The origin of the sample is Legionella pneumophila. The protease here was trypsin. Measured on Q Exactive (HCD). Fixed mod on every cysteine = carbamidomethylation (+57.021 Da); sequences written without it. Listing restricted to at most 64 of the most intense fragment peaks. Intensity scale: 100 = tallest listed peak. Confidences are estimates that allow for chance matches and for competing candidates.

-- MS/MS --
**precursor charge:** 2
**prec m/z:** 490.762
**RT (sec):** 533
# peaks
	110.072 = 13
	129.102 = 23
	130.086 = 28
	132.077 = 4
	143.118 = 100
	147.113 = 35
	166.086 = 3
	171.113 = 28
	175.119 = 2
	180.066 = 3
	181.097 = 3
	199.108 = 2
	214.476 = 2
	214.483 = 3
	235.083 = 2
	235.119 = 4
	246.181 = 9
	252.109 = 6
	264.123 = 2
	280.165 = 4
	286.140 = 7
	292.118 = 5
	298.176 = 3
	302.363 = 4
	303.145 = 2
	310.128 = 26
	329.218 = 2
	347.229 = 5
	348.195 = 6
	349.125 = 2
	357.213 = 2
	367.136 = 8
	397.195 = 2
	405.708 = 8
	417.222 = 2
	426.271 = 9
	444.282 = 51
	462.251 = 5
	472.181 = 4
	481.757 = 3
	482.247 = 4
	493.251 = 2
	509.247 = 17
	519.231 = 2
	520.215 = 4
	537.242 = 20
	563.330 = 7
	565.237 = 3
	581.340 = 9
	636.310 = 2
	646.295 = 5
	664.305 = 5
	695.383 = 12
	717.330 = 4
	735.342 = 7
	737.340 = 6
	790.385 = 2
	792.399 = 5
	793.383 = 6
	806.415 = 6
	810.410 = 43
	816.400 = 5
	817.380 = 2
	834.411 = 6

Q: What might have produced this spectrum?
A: GLDNHPTVK (prob. 99%)

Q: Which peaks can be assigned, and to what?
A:
imm. H: 110.072
y1-H2O: 129.102
y1-NH3: 130.086
a2: 143.118
y1: 147.113
b2: 171.113
int(PT-H2O): 181.097
int(PT): 199.108
int(HP): 235.119
y2: 246.181
int(NH): 252.109
int(PTV-H2O): 280.165
b3: 286.140
int(PTV): 298.176
y3-H2O: 329.218
y3: 347.229
y6++: 348.195
int(DNH): 367.136
y7-NH3++: 397.195
y7++: 405.708
y4-H2O: 426.271
y4: 444.282
y8++: 462.251
p-H2O++: 481.757
p-NH3++: 482.247
a5: 509.247
b5-H2O: 519.231
b5-NH3: 520.215
b5: 537.242
y5-H2O: 563.330
y5: 581.340
y6: 695.383
b7-H2O: 717.330
b7: 735.342
y7-H2O: 792.399
y7-NH3: 793.383
a8: 806.415
y7: 810.410
b8-H2O: 816.400
b8-NH3: 817.380
b8: 834.411

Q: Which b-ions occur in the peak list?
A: b2, b3, b5, b7 and b8.

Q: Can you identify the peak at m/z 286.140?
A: For m/z 286.140, the assignment is b3: the first 3 residues (GLD), charge 1+.

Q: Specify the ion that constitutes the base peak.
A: Identity of m/z 143.118: a2 - the first 2 residues (GL), charge 1+, minus CO.